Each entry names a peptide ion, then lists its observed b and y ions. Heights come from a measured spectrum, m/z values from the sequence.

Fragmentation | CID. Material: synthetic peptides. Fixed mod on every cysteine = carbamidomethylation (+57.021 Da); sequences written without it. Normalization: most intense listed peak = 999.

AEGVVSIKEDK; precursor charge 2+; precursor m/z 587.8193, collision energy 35
201.087 110 b2
258.108 190 b3
262.140 210 y2
357.177 210 b4
391.182 70 y3
409.735 80 y7++
456.245 90 b5
457.253 30 b9++
459.269 50 y8++
487.779 859 y9++
514.767 10 b10++
519.277 130 y4
543.277 90 b6
552.301 90 y10++
632.361 110 y5
656.361 30 b7
719.393 739 y6
784.456 20 b8
818.462 999 y7
913.499 370 b9
917.530 60 y8
974.552 320 y9
1028.526 180 b10

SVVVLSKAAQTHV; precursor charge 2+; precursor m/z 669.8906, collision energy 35
255.145 64 y2
286.176 170 b3
313.666 21 y6++
356.193 106 y3
357.231 85 b7++
385.245 128 b4
392.750 42 b8++
428.269 149 b9++
477.772 42 y9++
484.251 64 y4
498.329 170 b5
527.306 149 y10++
542.822 21 b11++
555.289 170 y5
576.840 149 y11++
585.361 64 b6
611.351 999 b12++
626.326 298 y6
713.456 21 b7
754.421 128 y7
784.493 64 b8
841.453 298 y8
855.530 85 b9
954.537 213 y9
983.588 106 b10
1053.605 85 y10
1084.636 64 b11

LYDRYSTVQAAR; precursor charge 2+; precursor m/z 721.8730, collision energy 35
246.156 10 y2
277.155 20 b2
392.182 20 b3
445.252 50 y4
499.751 10 b8++
526.286 999 y9++
544.320 60 y5
548.283 100 b4
563.780 10 b9++
583.799 70 y10++
599.299 30 b10++
634.817 10 b11++
645.368 70 y6
665.331 50 y11++
711.346 20 b5
732.400 150 y7
798.378 20 b6
895.463 320 y8
899.426 20 b7
998.494 80 b8
1126.553 90 b9
1197.590 60 b10
1268.627 150 b11

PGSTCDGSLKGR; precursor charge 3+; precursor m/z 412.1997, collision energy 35
155.081 70 b2
175.119 30 y1
180.621 20 y3++
232.140 110 y2
237.163 40 y4++
242.114 30 b3
280.679 30 y5++
309.190 549 y6++
343.161 50 b4
360.235 140 y3
366.704 40 y7++
446.719 110 y8++
473.319 70 y4
497.243 160 y9++
503.192 50 b5
530.740 30 b11++
540.759 310 y10++
560.352 230 y5
569.269 999 y11++
617.373 80 y6
618.219 250 b6
732.400 30 y7
762.272 10 b8